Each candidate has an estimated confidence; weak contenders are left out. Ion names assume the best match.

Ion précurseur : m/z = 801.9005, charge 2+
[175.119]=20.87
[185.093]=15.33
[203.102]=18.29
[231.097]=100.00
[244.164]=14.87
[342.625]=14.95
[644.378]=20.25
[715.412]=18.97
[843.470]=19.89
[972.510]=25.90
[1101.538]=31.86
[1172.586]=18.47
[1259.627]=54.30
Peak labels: 175.119 is y1, 644.378 is y6, 715.412 is y7, 843.470 is y8, 972.510 is y9, 1172.586 is y11, 1259.627 is y12, 231.097 is b2, 203.102 is a2
Peptide call: TELSAEEQAAGIVER
Match confidence: confident, 99%
Formula: C66H111N19O27; Monoisotopic mass: 1601.7897 Da; Taxon: Chlamydomonas reinhardtii

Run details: organism=Chlamydomonas reinhardtii. Digestion of the proteins employed trypsin. Instrument = Orbitrap Fusion.